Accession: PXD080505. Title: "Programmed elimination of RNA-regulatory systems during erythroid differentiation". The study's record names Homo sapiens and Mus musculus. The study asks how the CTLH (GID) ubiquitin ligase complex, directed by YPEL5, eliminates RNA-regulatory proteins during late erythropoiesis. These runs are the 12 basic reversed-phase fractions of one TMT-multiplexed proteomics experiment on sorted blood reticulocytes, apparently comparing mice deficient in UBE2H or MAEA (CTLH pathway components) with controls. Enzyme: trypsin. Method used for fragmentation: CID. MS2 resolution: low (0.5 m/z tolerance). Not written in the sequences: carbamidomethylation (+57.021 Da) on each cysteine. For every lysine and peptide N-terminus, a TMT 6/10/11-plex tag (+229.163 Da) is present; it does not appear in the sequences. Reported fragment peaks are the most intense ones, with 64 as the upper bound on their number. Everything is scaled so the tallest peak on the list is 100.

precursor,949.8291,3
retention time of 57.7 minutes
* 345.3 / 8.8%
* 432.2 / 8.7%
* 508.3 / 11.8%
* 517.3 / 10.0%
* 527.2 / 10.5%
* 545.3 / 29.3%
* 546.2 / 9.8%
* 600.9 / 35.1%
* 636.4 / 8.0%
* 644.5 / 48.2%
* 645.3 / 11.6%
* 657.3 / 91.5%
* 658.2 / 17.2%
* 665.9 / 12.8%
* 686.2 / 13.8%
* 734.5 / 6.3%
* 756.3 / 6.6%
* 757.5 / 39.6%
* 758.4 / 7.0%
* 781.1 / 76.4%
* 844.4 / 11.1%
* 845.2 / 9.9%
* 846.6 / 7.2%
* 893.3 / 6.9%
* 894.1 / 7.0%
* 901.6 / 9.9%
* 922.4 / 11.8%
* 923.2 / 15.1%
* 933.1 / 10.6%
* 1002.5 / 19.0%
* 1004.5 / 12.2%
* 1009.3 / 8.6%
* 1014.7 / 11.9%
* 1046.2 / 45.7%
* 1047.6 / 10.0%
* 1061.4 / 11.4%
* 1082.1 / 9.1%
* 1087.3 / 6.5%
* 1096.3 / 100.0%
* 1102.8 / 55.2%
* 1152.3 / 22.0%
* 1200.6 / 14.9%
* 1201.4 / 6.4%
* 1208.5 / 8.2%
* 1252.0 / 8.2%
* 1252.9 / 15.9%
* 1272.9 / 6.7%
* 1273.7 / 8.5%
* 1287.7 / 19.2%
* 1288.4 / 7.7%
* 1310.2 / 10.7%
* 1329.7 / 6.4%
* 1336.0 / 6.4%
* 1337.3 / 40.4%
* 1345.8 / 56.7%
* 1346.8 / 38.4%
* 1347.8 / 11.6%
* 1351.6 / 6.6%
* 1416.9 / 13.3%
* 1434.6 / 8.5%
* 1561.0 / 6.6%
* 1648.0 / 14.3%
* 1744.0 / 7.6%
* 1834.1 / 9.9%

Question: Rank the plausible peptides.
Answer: DSLVISCGPEGSSEWKPGSLQR (confidence 0.99)

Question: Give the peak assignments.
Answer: b1 (345.3) | b2 (432.2) | a3 (517.3) | b3-H2O (527.2) | b3 (545.3) | b3 isotope (546.2) | y8 2+ (600.9) | b4 (644.5) | b4 isotope (645.3) | y6 (657.3) | y6 isotope (658.2) | b5 (757.5) | b5 isotope (758.4) | y12 2+ (781.1) | b6 (844.4) | y14 2+ (894.1) | y15 2+ (922.4) | y16 2+ (1002.5) | b7 (1004.5) | y7 (1014.7) | y17 2+ (1046.2) | b8 (1061.4) | b16-H2O 2+ (1087.3) | b16 2+ (1096.3) | y18 2+ (1102.8) | y19 2+ (1152.3) | y8 (1200.6) | y20 2+ or b19-NH3 2+ (1208.5) | y21 2+ (1252.0) | b10 (1287.7) | y9 (1329.7) | b21 2+ (1337.3) | y10 (1416.9) | y12 (1561.0) | b14 (1648.0) | b15 (1834.1)

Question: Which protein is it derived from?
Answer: DIS3-like exonuclease 1 (Dis3l, Q8C0S1, Mus musculus), residues 907 to 928.

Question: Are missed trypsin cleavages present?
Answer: No missed sites.

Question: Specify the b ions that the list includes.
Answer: b1, b2, b3, b4, b5, b6, b7, b8, b10, b14, b15, b16 and b21.